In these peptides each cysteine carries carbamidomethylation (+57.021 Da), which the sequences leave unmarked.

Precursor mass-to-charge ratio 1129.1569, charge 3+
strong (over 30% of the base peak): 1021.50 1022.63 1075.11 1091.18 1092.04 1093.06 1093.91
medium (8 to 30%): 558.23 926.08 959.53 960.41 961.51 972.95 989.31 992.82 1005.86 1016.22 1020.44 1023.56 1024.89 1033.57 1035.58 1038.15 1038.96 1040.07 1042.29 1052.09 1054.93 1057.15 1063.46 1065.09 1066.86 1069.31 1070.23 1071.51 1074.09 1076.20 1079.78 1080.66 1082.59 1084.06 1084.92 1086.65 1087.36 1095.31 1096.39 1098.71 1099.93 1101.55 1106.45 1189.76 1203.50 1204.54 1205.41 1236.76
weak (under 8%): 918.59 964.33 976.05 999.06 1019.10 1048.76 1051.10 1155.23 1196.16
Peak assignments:
| m/z | ion |
|---|---|
| 558.23 | y5 |
| 918.59 | y9 |
| 989.31 | y10 |
| 1091.18 | y21++ |
| 1155.23 | y22++ |
| 960.41 | b8 |
| 1203.50 | b10 |
| 926.08 | b16++ |
| 1048.76 | b19-H3PO4++ |
| 961.51 | b8 isotope |
Top hit: REESPM(ox)DVDQPS(ph)PSAQDTQSIASDGTPQGEK as its M+2 isotope
Conf.: unlikely, 35%
Not ruled out: REESPM(ox)DVDQPSPS(ph)AQDTQSIASDGTPQGEK as its M+2 isotope, unlikely, 15%; REESPM(ox)DVDQPSPSAQDTQSIAS(ph)DGTPQGEK as its M+2 isotope, unlikely, 5%; REESPM(ox)DVDQPSPSAQDTQSIASDGT(ph)PQGEK as its M+2 isotope, unlikely, 5%
Localization is not certain.
Measured neutral mass: 3384.449 Da (M+2 peak)

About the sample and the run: The analysed material came from Homo sapiens. Conditions of this sample: strain: HEK293 SHP2 knockout; material: cells; genotype: SHP2 C459S/D425A substrate-trapping mutant; treatment: EGF. enzyme=trypsin. The fragmentation method was CID, and the measurements were made on LTQ Orbitrap Velos. Fragment masses are of low resolution, good to about 0.5 m/z.